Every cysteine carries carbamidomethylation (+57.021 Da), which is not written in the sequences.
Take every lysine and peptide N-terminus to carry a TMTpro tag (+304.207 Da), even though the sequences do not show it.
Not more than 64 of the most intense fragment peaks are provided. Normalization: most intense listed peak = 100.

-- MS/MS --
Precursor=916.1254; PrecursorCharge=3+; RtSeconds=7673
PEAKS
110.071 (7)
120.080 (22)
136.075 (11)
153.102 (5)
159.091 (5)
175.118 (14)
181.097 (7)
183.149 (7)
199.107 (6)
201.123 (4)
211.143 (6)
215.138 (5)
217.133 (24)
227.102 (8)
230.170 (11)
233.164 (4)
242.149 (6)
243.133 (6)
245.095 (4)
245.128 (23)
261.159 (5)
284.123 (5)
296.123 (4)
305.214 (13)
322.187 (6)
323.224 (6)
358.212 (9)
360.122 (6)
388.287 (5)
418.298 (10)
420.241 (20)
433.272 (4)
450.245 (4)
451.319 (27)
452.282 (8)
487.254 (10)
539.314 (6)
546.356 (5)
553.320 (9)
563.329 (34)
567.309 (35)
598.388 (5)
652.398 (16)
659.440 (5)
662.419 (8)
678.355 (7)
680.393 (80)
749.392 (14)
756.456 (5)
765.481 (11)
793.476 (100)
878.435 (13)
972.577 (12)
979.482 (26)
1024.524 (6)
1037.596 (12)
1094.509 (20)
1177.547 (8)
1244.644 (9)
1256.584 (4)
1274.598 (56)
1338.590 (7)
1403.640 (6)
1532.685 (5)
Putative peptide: DFLLPFLEEPM(ox)DTEADLQFR
Assignment confidence: 0.75
Other possibilities: DFLLPFLEEP(ox)MDTEADLQFR 0.25
The doubt is over which residue is modified.
From protein: 26S proteasome non-ATPase regulatory subunit 3 (Psmd3, P14685)
Ion assignments for the first candidate: 175.118 y1 +R, 322.187 y2 +F, 450.245 y3 +Q, 563.329 y4 +L, 678.355 y5 +D, 749.392 y6 +A, 878.435 y7 +E, 979.482 y8 +T, 1094.509 y9 +D, 1338.590 y11 +PM(ox), 420.241 b1 +D, 567.309 b2 +F, 680.393 b3 +L, 793.476 b4 +L, 1037.596 b6 +PF, 1177.547 y10-CH4SO, 1274.598 y11-CH4SO, 1403.640 y12-CH4SO, 1532.685 y13-CH4SO, 539.314 a2, 652.398 a3, 765.481 a4, 183.149 internal LP-CO, 199.107 internal EP-CO, 211.143 internal LP, 215.138 internal LE-CO, 217.133 internal PF-CO, 227.102 internal EP, 233.164 internal FL-CO, 242.149 internal LQ, 243.133 internal LE, 245.095 internal PM(ox), 245.128 internal PF, 261.159 internal FL, 358.212 internal LPF, 360.122 internal PM(ox)D, 487.254 internal PFLE, 120.080 Imm-F, 305.214 tag ion

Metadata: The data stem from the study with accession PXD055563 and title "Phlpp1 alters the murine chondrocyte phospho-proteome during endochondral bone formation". Sample species: Mus musculus. Sample conditions: material: chondrocytes; extract: total protein (unenriched); fraction: 03. Peptides were generated by digestion with trypsin. Instrument used: Orbitrap Fusion Lumos.